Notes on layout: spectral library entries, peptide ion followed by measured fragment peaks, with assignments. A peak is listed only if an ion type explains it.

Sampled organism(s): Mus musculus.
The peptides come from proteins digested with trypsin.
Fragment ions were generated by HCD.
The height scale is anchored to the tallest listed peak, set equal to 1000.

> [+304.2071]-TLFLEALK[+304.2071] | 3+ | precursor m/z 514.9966
```text
* 120.0807 -> 232 imm F
* 157.1334 -> 70 internal AL-CO
* 173.0920 -> 24 internal EA-CO
* 183.0762 -> 12 internal EA-H2O
* 185.1283 -> 17 internal AL
* 201.0868 -> 28 internal EA
* 215.1388 -> 25 internal LE-CO
* 233.1647 -> 29 internal LF-CO
* 243.1338 -> 158 internal LE
* 261.1594 -> 18 internal LF
* 282.7056 -> 40 y(2)++
* 305.2140 -> 33 intact tag
* 314.1713 -> 19 internal LEA
* 390.2019 -> 14 internal FLE
* 406.2616 -> 52 b(1)+
* 451.3198 -> 930 y(1)+
* 491.3519 -> 11 a(2)+
* 501.3361 -> 17 b(2)-H2O+
* 519.3463 -> 258 b(2)+
* 564.4037 -> 476 y(2)+
* 635.4409 -> 266 y(3)+
* 638.4183 -> 63 a(3)+
* 666.4141 -> 1000 b(3)+
* 746.4738 -> 42 y(4)-H2O+
* 751.5026 -> 25 a(4)+
* 764.4832 -> 127 y(4)+
* 779.4982 -> 478 b(4)+
* 877.5677 -> 20 y(5)+
* 880.5446 -> 16 a(5)+
* 908.5407 -> 224 b(5)+
* 979.5778 -> 170 b(6)+
```
Confidence: 99%

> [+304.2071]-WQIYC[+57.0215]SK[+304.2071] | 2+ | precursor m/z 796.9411
```text
* 159.0918 -> 45 imm W
* 305.2140 -> 341 intact tag
* 451.3203 -> 327 y(1)+
* 463.2989 -> 336 a(1)+
* 491.2938 -> 649 b(1)+
* 538.3521 -> 322 y(2)+
* 591.3574 -> 128 a(2)+
* 619.3517 -> 968 b(2)+
* 698.3823 -> 769 y(3)+
* 704.4412 -> 192 a(3)+
* 732.4364 -> 807 b(3)+
* 787.9349 -> 175 p-H2O++
* 788.4253 -> 354 p-NH3++
* 861.4459 -> 1000 y(4)+
* 867.5015 -> 79 a(4)+
* 895.5002 -> 442 b(4)+
* 974.5305 -> 534 y(5)+
* 1027.5359 -> 87 a(5)+
* 1055.5286 -> 220 b(5)+
* 1084.5707 -> 42 y(6)-H2O+
* 1085.5627 -> 161 y(6)-NH3+
* 1102.5875 -> 637 y(6)+
* 1142.5604 -> 145 b(6)+
```
Confidence: 99%

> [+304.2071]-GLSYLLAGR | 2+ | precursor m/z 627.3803
```text
* 136.0757 -> 164 imm Y
* 157.1084 -> 46 y(1)-H2O+
* 158.0923 -> 223 y(1)-NH3+
* 175.1189 -> 464 y(1)+
* 215.1137 -> 172 y(2)-NH3+
* 232.1402 -> 110 y(2)+
* 286.1511 -> 193 y(3)-NH3+
* 303.1777 -> 101 y(3)+
* 305.2138 -> 80 intact tag
* 362.2357 -> 131 b(1)+
* 364.1867 -> 56 internal LSY
* 399.2348 -> 92 y(4)-NH3+
* 416.2610 -> 123 y(4)+
* 447.3252 -> 41 a(2)+
* 475.3203 -> 153 b(2)+
* 529.3436 -> 89 y(5)+
* 544.3429 -> 56 b(3)-H2O+
* 562.3518 -> 223 b(3)+
* 618.3751 -> 272 p-H2O++
* 692.4079 -> 89 y(6)+
* 697.4202 -> 97 a(4)+
* 707.4070 -> 72 b(4)-H2O+
* 725.4149 -> 750 b(4)+
* 779.4418 -> 227 y(7)+
* 810.5028 -> 83 a(5)+
* 838.4990 -> 1000 b(5)+
* 892.5251 -> 133 y(8)+
* 923.5884 -> 37 a(6)+
* 951.5831 -> 414 b(6)+
* 1022.6254 -> 191 b(7)+
* 1079.6404 -> 166 b(8)+
```
Confidence: 99%